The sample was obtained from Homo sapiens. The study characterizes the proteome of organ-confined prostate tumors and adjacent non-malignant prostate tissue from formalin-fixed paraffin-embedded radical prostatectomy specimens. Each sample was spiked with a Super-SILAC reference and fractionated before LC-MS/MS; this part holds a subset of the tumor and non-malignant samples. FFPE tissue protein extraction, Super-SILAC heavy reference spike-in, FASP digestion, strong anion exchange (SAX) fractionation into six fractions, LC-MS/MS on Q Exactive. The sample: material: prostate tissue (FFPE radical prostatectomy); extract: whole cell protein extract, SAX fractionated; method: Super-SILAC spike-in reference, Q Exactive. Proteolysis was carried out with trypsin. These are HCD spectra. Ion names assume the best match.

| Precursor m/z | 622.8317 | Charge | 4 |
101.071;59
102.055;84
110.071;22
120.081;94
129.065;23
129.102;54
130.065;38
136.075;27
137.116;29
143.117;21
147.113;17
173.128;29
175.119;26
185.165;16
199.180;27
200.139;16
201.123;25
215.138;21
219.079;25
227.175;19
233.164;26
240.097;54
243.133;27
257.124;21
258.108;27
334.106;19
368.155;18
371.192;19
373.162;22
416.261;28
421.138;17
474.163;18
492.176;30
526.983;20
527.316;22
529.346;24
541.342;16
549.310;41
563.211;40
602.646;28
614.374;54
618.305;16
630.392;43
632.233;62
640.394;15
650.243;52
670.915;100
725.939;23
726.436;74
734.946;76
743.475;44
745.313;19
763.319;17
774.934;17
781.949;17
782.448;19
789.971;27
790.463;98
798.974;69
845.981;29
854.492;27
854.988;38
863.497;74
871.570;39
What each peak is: 670.915 y11^2+; 790.463 y13-NH3^2+; 102.055 immonium E; 734.946 y12^2+; 863.497 y14^2+; 798.974 y13^2+; 632.233 b7-H2O; 101.071 immonium Q; 614.374 y10^2+; 240.097 int. EQ-H2O; 650.243 b7; 743.475 y6; 630.392 y5; 563.211 b6; 871.570 y7; 854.988 y14-NH3^2+; 492.176 b5; 173.128 int. SL-CO; 416.261 y3; 243.133 int. LE; 854.492 y14-H2O^2+; 789.971 y13-H2O^2+; 199.180 int. LL-CO; 258.108 int. EQ; 175.119 y1; 201.123 int. SL; 219.079 b2; 529.346 y4; 725.939 y12-H2O^2+; 215.138 int. LT; 257.124 int. QQ; 745.313 b8-H2O; 227.175 int. LL; 371.192 int. LEQ; 334.106 b3; 474.163 b5-H2O; 421.138 b4; 541.342 y9-NH3^2+
Top candidate: M(ox)ADSAASLEQQLEQVKLTLLQR
How sure: 0.99
Modifications: oxidation on M1; Chemical formula: C105H182N30O37S; Calculated monoisotopic mass: 2487.3003 Da; Error: -1.0 ppm; Explained intensity: 67%; Measured neutral mass: 2487.298 Da; Stretches of unproven order: M1-A2, E13-V15, L20-Q21